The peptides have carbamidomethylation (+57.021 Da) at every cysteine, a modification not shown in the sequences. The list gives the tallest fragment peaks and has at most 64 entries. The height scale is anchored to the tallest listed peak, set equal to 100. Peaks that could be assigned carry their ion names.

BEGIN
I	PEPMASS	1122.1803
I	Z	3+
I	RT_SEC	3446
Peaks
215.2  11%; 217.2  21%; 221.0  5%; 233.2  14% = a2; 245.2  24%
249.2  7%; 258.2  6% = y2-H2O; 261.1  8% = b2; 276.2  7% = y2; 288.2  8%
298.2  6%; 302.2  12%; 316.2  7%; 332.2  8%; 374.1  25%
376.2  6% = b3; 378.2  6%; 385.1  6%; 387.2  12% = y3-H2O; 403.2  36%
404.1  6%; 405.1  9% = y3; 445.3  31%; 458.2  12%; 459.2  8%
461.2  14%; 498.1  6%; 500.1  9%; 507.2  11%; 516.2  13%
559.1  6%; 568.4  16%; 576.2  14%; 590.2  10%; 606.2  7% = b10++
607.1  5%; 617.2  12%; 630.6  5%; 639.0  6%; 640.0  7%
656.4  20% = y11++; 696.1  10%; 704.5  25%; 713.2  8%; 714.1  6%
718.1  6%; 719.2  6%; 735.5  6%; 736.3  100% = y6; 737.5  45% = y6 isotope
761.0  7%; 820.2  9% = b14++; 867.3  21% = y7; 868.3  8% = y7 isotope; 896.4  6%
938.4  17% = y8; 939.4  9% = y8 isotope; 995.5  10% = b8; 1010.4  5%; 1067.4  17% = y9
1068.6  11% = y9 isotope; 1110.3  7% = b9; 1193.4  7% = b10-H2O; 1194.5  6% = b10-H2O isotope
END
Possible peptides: {"FLDTYSHMDTITLTGEDIPFEAMPAYEEK": 0.99}
Modifications: none
Elemental formula: C151H222N32O51S2
Monoisotopic mass: 3363.5203 Da
Precursor mass error: -0.4 ppm
Intensity explained: 44%
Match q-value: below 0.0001
Protein match: Uric acid degradation bifunctional protein PucL (pucL, O32141)

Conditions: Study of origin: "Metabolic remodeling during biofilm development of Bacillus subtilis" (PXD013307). The analysed material came from Bacillus subtilis subsp. subtilis NCIB 3610 = ATCC 6051 = DSM 10. Proteins were cut into peptides with trypsin. Fragmentation technique: HCD. The fragment scans are low resolution (about ±0.5 m/z).